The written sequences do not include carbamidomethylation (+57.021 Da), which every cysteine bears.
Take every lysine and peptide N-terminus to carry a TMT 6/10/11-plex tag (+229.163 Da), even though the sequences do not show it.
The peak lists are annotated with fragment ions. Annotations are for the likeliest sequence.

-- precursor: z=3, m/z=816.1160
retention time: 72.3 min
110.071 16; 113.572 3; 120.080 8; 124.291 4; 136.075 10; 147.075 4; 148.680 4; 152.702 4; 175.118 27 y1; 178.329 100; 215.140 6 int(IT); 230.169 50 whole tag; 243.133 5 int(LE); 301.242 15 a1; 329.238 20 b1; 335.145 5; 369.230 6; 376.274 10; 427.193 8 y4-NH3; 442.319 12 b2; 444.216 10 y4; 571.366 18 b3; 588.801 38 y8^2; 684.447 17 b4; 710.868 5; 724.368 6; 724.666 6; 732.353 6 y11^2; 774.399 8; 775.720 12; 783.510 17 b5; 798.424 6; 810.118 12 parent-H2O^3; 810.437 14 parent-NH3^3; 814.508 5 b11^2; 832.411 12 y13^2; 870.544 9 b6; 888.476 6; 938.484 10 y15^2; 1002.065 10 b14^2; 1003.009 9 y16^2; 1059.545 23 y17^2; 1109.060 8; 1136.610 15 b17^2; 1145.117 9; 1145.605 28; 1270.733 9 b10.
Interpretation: VLELVSITAN(+0.98)KNTCPGDR, high
Mods: deamidation on N10; Theoretical neutral mass: 2445.3303 Da; Bond coverage: 11 of 17; From protein: Serine hydroxymethyltransferase, mitochondrial (SHMT2, P34897); Neutral mass: 2445.326 Da

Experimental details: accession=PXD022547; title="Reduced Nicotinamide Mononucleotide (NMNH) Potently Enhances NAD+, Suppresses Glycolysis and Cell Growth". The biological source of the sample is Homo sapiens. Experimental condition: material: cultured cells. Cleavage enzyme: trypsin. The peptide ions were fragmented by HCD; the mass spectrometer was Orbitrap Fusion Lumos.